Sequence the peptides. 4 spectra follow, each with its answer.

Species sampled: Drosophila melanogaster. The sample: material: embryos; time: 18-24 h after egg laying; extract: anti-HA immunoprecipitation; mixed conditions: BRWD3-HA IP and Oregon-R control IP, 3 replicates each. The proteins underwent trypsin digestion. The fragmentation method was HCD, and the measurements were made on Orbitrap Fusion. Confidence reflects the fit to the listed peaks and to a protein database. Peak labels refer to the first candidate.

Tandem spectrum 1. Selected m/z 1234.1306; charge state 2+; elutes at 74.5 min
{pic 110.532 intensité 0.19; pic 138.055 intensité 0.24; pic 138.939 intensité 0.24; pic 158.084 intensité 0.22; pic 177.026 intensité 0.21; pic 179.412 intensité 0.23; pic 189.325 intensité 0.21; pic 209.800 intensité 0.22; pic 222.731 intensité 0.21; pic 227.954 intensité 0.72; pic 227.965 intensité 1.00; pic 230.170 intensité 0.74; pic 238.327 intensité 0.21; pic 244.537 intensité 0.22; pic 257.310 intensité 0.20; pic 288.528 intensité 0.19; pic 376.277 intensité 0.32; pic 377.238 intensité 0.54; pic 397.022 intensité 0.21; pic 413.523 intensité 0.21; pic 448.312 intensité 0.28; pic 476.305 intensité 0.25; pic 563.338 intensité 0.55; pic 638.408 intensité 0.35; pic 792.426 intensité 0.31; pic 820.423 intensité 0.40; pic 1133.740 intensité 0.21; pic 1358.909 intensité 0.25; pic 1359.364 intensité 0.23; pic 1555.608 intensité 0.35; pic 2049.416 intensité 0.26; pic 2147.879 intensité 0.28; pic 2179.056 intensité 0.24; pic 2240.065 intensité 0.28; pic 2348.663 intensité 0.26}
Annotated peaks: 376.28 -> y_1 +K(+229.16) | 638.41 -> y_3 +YV | 377.24 -> b_1 +(+229.16)-F | 476.31 -> b_2 +V | 563.34 -> b_3 +S | 820.42 -> b_5 +PC(+57.02) | 448.31 -> a_2 | 792.43 -> a_5 | 230.17 -> intact tag
Proposed sequence: (+229.16)-FVSPC(+57.02)PPAVDAPMDDYVK(+229.16) selected as M+1
Chance of being right: 0.85
Protein: Eukaryotic translation initiation factor 3 subunit L (eIF3l, Q9VTU4)
Protein positions: 392-409
Taxon: Drosophila melanogaster
Residues the ladder does not order: P4-C5, P6-D15, Y16-V17

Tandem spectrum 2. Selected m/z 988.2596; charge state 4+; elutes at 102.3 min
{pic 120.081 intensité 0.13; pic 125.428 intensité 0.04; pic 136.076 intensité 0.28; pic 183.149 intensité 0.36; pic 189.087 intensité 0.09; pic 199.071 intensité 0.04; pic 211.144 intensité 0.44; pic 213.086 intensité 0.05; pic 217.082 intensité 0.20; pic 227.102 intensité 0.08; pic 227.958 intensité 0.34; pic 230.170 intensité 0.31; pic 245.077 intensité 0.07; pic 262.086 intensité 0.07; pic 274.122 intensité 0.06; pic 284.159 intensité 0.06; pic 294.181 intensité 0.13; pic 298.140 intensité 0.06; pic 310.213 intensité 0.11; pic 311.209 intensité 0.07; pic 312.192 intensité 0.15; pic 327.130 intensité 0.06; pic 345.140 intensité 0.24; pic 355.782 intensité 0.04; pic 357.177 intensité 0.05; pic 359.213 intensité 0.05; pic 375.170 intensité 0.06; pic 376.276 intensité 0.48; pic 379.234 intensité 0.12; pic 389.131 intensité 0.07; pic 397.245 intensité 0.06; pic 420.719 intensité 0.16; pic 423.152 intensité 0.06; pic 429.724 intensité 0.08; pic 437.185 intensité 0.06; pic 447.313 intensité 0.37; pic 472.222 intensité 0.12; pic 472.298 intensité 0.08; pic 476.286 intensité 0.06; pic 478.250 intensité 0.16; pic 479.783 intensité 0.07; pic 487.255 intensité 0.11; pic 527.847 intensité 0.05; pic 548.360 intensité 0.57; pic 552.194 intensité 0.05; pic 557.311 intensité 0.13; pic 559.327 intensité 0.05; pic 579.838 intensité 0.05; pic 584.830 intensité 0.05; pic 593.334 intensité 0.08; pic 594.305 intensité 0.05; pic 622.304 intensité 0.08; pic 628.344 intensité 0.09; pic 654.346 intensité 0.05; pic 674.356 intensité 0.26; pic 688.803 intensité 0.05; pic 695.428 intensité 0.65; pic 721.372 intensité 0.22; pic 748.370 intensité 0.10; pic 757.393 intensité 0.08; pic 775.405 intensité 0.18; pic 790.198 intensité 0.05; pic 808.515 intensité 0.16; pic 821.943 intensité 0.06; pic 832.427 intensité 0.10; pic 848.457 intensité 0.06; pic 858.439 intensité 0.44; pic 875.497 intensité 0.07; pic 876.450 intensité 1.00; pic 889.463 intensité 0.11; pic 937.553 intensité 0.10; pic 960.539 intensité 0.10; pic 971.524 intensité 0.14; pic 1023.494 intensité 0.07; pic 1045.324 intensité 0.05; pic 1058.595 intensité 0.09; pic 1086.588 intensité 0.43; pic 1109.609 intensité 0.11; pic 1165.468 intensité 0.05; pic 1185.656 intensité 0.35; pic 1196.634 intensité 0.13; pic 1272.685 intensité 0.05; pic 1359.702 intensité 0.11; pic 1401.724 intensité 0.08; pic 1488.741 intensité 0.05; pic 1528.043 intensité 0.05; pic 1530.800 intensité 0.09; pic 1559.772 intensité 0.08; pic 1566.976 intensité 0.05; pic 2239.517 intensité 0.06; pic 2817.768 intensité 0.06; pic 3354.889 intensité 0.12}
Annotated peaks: 376.28 -> y_1 +K(+229.16) | 447.31 -> y_2 +A | 548.36 -> y_3 +T | 695.43 -> y_4 +F | 808.52 -> y_5 +I | 937.55 -> y_6 +E | 1109.61 -> y_8 +GD | 1196.63 -> y_9 +S | 1359.70 -> y_10 +Y | 1488.74 -> y_11 +E | 1559.77 -> y_12 +A | 359.21 -> b_1 +(+229.16)-E | 472.30 -> b_2 +I | 559.33 -> b_3 +S | 674.36 -> b_4 +D | 775.41 -> b_5 +T | 876.45 -> b_6 +T | 1086.59 -> b_8 +PL | 1185.66 -> b_9 +V | 1272.69 -> b_10 +S | 1401.72 -> b_11 +E | 757.39 -> b_5-18 | 858.44 -> b_6-18 | 848.46 -> a_6 | 1058.60 -> a_8 | 183.15 -> internal PL-28 | 189.09 -> internal DT-28 | 199.07 -> internal DT-18 | 211.14 -> internal PL | 217.08 -> internal DT | 245.08 -> internal DE | 262.09 -> internal TC(+57.02) | 274.12 -> internal C(+57.02)L | 294.18 -> internal TPL-18 | 310.21 -> internal PLV | 312.19 -> internal TPL | 327.13 -> internal SEQ-18 | 345.14 -> internal SEQ | 375.17 -> internal LTC(+57.02) | 389.13 -> internal SGDE | 397.25 -> internal PLVS | 423.15 -> internal YSGD | 437.19 -> internal C(+57.02)LY | 472.22 -> internal PLTC(+57.02) | 654.35 -> internal PLVSEQ | 748.37 -> internal PLTC(+57.02)LY | 120.08 -> F immonium | 136.08 -> Y immonium | 230.17 -> intact tag
Proposed sequence: (+229.16)-EISDTTPLVSEQLPLTC(+57.02)LYAEYSGDEIFTAK(+229.16) selected as M+1
Chance of being right: 0.99
Protein: Ubiquitin thioesterase otubain-like (CG4968, Q9VL00)
Protein positions: 25-55
Taxon: Drosophila melanogaster
Residues the ladder does not order: P7-L8, Q12-Y19, G24-D25

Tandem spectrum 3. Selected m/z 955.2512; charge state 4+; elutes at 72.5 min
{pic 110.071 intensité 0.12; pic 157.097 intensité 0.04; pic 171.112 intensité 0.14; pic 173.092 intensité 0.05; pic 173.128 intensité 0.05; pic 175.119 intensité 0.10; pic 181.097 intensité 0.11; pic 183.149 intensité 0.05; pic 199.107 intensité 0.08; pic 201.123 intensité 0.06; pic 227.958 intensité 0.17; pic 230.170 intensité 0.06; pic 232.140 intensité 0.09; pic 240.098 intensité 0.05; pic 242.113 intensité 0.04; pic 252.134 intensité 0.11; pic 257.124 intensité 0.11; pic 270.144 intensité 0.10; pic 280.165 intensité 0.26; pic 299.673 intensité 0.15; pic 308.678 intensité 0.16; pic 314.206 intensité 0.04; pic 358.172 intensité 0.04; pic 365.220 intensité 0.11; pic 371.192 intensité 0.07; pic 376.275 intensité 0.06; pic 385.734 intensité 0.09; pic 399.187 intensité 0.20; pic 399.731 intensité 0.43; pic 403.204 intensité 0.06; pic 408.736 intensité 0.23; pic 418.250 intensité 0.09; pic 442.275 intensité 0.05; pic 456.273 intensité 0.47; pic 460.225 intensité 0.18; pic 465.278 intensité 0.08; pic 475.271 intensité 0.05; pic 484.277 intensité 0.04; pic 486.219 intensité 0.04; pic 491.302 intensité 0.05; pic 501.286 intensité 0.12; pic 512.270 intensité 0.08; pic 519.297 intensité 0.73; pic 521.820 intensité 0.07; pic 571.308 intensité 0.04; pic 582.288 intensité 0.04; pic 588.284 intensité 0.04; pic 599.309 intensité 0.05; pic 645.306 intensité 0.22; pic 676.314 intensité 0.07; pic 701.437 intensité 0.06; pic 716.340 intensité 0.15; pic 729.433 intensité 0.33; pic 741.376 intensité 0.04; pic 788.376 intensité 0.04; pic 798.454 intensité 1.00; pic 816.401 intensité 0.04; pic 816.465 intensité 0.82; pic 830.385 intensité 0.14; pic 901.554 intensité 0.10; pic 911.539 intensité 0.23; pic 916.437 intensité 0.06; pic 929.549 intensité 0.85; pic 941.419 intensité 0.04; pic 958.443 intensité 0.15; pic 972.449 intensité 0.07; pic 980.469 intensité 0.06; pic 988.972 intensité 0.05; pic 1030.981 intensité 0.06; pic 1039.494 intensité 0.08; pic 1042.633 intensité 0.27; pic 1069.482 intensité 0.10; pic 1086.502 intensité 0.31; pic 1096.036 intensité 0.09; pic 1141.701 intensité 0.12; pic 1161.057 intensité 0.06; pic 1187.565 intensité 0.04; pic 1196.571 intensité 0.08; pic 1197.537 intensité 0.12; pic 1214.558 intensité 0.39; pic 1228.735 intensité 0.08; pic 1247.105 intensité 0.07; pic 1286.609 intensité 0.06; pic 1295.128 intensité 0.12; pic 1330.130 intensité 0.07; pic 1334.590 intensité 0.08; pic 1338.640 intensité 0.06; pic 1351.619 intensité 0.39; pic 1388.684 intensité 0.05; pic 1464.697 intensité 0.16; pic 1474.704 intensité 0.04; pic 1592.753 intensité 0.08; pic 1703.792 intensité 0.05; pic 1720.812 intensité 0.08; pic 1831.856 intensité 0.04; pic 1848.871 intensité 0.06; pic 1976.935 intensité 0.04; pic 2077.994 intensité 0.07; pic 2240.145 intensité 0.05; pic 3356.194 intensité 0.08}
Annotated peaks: 175.12 -> y_1 +R | 232.14 -> y_2 +G | 403.20 -> y_4 +GN | 460.23 -> y_5 +G | 588.28 -> y_6 +Q | 645.31 -> y_7 +G | 716.34 -> y_8 +A | 830.39 -> y_9 +N | 958.44 -> y_10 +Q | 1086.50 -> y_11 +Q | 1214.56 -> y_12 +Q | 1351.62 -> y_13 +H | 676.31 -> y_13(2+) | 1464.70 -> y_14 +L | 1592.75 -> y_15 +Q | 1720.81 -> y_16 +Q | 1848.87 -> y_17 +Q | 1976.94 -> y_18 +Q | 988.97 -> y_18(2+) | 2077.99 -> y_19 +T | 1039.49 -> y_19(2+) | 1096.04 -> y_20(2+) +L | 1295.13 -> y_24(2+) | 1338.64 -> y_25(2+) +S | 418.25 -> b_2 +(+229.16)-ST | 519.30 -> b_3 +T | 729.43 -> b_5 +PI | 816.47 -> b_6 +S | 929.55 -> b_7 +L | 1042.63 -> b_8 +I | 1141.70 -> b_9 +V | 1228.74 -> b_10 +S | 941.42 -> y_10-17 | 1069.48 -> y_11-17 | 1197.54 -> y_12-17 | 1334.59 -> y_13-17 | 788.38 -> y_15-17(2+) | 1703.79 -> y_16-17 | 1831.86 -> y_17-17 | 916.44 -> y_17-17(2+) | 1030.98 -> y_19-17(2+) | 1187.57 -> y_22-17(2+) | 1286.61 -> y_24-17(2+) | 1330.13 -> y_25-17(2+) | 501.29 -> b_3-18 | 798.45 -> b_6-18 | 911.54 -> b_7-18 | 491.30 -> a_3 | 701.44 -> a_5 | 901.55 -> a_7 | 171.11 -> internal TP-28 | 173.09 -> internal TA | 173.13 -> internal IS-28 | 181.10 -> internal TP-18 | 199.11 -> internal TP | 201.12 -> internal IS | 252.13 -> internal PTA-18 | 257.12 -> internal QQ | 270.14 -> internal PTA | 314.21 -> internal ISL | 358.17 -> internal TQQ | 399.19 -> internal PTAE | 512.27 -> internal PTAEL | 110.07 -> H immonium | 230.17 -> intact tag
Proposed sequence: (+229.16)-STTPISLIVSPTAELTQQQQLHQQQNAGQGGNGR selected as M+1
Chance of being right: 0.99
Protein: Trailer hitch, isoform H (tral, M9PF20)
Protein positions: 220-253
Taxon: Drosophila melanogaster
Residues the ladder does not order: S1-T2, P4-I5, P11-E14, G31-N32

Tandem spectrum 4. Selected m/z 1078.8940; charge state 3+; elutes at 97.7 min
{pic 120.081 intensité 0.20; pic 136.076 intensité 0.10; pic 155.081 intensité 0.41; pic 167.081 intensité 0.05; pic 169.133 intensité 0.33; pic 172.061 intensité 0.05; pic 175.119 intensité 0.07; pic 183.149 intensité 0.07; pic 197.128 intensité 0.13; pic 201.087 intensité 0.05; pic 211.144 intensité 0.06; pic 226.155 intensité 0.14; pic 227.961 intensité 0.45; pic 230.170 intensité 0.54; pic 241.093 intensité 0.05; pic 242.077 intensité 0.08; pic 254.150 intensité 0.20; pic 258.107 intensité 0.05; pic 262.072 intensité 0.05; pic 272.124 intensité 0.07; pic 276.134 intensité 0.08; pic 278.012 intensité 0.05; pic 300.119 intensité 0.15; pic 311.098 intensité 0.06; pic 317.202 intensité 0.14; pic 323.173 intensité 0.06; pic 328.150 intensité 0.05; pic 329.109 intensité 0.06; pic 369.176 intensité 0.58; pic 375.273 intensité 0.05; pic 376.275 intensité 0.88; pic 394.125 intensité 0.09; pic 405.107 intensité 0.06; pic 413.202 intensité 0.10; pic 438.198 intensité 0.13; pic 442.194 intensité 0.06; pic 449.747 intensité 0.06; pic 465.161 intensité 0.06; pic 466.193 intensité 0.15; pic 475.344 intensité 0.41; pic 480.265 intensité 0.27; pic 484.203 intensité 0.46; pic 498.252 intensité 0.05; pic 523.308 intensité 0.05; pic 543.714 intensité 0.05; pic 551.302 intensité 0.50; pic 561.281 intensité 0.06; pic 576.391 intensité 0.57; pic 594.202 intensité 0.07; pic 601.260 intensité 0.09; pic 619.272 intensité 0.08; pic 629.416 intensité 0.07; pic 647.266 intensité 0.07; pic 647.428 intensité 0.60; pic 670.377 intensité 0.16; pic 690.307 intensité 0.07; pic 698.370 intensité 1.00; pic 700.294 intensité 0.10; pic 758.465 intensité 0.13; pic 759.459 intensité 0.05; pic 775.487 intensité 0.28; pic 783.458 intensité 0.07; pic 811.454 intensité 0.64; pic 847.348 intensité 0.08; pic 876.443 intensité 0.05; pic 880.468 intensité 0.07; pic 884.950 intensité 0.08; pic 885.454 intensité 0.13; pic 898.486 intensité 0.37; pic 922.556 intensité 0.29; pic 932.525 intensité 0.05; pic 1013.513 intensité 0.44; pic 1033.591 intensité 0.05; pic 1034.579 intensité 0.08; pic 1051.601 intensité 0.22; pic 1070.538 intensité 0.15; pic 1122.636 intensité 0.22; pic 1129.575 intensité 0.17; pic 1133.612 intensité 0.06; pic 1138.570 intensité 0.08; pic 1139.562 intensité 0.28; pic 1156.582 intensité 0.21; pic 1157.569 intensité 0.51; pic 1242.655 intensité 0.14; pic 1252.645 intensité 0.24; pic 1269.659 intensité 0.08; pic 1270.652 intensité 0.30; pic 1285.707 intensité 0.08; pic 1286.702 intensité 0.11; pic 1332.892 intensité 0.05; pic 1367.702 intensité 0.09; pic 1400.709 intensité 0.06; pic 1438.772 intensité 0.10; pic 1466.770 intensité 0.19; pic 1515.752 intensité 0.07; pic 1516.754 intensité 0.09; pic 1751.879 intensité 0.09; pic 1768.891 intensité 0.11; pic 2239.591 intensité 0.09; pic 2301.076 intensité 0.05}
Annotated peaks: 376.28 -> y_1 +K(+229.16) | 475.34 -> y_2 +V | 576.39 -> y_3 +T | 647.43 -> y_4 +A | 775.49 -> y_5 +Q | 922.56 -> y_6 +F | 1051.60 -> y_7 +E | 1122.64 -> y_8 +A | 1285.71 -> y_9 +Y | 1515.75 -> y_11 +DD | 1768.89 -> y_14 +PGV | 884.95 -> y_14(2+) | 317.20 -> b_1 +(+229.16)-S | 480.27 -> b_2 +Y | 551.30 -> b_3 +A | 698.37 -> b_4 +F | 811.45 -> b_5 +L | 898.49 -> b_6 +S | 1013.51 -> b_7 +N(+0.98) | 1070.54 -> b_8 +G | 1157.57 -> b_9 +S | 1270.65 -> b_10 +L | 1367.70 -> b_11 +P | 1466.77 -> b_12 +V | 629.42 -> y_4-18 | 758.47 -> y_5-17 | 1033.59 -> y_7-18 | 1034.58 -> y_7-17 | 1751.88 -> y_14-17 | 876.44 -> y_14-17(2+) | 880.47 -> b_6-18 | 1139.56 -> b_9-18 | 1252.65 -> b_10-18 | 523.31 -> a_3 | 670.38 -> a_4 | 783.46 -> a_5 | 1129.58 -> a_9 | 1242.66 -> a_10 | 1438.77 -> a_12 | 155.08 -> internal PG | 169.13 -> internal PV-28 | 183.15 -> internal LP-28 | 197.13 -> internal PV | 201.09 -> internal AE | 211.14 -> internal LP | 254.15 -> internal VPG | 272.12 -> internal GVD | 276.13 -> internal FQ | 369.18 -> internal PGVD | 394.13 -> internal DDY | 465.16 -> internal DDYA | 484.20 -> internal PGVDD | 647.27 -> internal PGVDDY | 120.08 -> F immonium | 136.08 -> Y immonium | 230.17 -> intact tag | 885.45 -> y_14(2+)+i | 1286.70 -> y_9+i | 1516.75 -> y_11+i
Proposed sequence: (+229.16)-SYAFLSN(+0.98)GSLPVPGVDDYAEFQATVK(+229.16)
Chance of being right: 0.99
Residues the ladder does not order: P13-V15